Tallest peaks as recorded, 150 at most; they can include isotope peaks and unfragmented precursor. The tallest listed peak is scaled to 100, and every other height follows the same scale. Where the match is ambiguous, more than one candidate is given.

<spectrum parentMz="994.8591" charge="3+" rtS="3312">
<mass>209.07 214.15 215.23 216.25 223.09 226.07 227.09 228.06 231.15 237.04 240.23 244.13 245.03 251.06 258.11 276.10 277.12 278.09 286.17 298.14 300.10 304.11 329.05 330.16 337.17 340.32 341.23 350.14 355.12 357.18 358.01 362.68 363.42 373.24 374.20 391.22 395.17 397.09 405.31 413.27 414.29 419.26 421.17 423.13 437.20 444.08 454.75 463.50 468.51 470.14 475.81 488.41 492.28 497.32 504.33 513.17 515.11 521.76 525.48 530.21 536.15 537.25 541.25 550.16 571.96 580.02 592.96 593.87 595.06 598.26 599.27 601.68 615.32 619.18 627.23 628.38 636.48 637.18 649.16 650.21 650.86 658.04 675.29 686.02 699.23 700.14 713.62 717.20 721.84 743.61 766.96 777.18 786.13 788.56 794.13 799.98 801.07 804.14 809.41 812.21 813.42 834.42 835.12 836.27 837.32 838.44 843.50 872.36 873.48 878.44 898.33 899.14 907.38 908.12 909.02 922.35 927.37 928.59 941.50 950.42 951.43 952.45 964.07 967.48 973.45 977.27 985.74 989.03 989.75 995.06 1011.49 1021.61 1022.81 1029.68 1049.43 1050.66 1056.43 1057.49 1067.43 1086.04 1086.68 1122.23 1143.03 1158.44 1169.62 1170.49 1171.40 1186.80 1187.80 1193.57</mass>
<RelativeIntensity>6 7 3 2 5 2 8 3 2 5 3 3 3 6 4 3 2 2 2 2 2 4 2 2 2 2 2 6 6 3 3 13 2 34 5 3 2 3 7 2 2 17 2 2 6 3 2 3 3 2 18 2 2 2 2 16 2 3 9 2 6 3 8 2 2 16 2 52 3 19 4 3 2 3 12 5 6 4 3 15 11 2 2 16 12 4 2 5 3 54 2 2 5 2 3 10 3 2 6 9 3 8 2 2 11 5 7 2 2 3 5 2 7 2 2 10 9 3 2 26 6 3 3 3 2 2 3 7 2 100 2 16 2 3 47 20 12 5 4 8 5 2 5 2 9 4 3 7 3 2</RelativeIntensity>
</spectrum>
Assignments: 276.10 (y(2)) | 373.24 (y(3)) | 444.08 (y(4)) | 541.25 (y(5)) | 598.26 (y(6)) | 699.23 (y(7)) | 350.14 (y(7)++) | 927.37 (y(9)) | 1056.43 (y(10)) | 214.15 (b(2)) | 513.17 (b(5)) | 627.23 (b(6)) | 362.68 (b(7)++) | 837.32 (b(8)) | 419.26 (b(8)++) | 950.42 (b(9)) | 475.81 (b(9)++) | 1049.43 (b(10)) | 525.48 (b(10)++) | 593.87 (b(11)++) | 650.21 (b(12)++) | 743.61 (b(14)++) | 799.98 (b(15)++) | 843.50 (b(16)++) | 907.38 (b(17)++) | 1086.04 (b(20)++) | 1143.03 (b(21)++) | 258.11 (y(2)-H2O) | 355.12 (y(3)-H2O) | 686.02 (b(13)++ or b(19)+++) | 989.03 (precursor-H2O+++) | 374.20 (y(3) iso1) | 599.27 (y(6) iso1) | 628.38 (b(6) iso1) | 700.14 (y(7) iso1) | 838.44 (b(8) iso1) | 951.43 (b(9) iso1) | 1057.49 (y(10) iso1)
Top candidate: GRPSDNPLIVHIADISQLEDLTGPAPEK, 99%
Calculated monoisotopic mass: 2981.5458 Da
Intensity explained: 50%
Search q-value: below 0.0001
Protein: Threonylcarbamoyl-AMP synthase (ywlC, P39153)
Taxon: Bacillus subtilis
Neutral mass: 2981.555 Da
Residues the ladder does not order: G1-R2, P3-D5, A13-D14, E27-K28

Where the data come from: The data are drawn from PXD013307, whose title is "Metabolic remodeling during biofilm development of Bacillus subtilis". Taxon: Bacillus subtilis subsp. subtilis NCIB 3610 = ATCC 6051 = DSM 10. Recorded for this sample: strain: NCIB 3610; material: pellicle biofilm cells; time: 32 h. The digestion used trypsin. The peptide ions were fragmented by HCD. Fragment tolerance: 0.5 m/z.